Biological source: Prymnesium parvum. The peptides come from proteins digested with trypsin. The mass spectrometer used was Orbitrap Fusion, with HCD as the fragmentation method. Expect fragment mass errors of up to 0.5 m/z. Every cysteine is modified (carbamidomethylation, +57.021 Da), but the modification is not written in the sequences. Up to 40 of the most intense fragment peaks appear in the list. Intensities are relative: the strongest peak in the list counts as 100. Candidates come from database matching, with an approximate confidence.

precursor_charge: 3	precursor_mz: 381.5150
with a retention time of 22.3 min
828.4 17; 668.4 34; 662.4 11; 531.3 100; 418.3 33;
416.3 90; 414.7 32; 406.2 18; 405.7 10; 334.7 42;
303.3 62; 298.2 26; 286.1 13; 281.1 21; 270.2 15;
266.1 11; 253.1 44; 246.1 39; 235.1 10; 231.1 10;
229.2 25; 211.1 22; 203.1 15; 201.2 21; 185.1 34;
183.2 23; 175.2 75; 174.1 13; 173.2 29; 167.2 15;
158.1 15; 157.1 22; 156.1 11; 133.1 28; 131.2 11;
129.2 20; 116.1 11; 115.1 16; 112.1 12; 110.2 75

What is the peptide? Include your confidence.
NSLCHDGLAR
Est. probability: 99%

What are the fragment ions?
110.2 = imm. H | 157.1 = y1-H2O | 175.2 = y1 | 185.1 = b2-NH3 | 229.2 = y2-NH3 | 246.1 = y2 | 266.1 = y5++ | 334.7 = y6++ | 405.7 = y7-H2O++ | 414.7 = y7++ | 416.3 = y4 | 531.3 = y5 | 668.4 = y6 | 828.4 = y7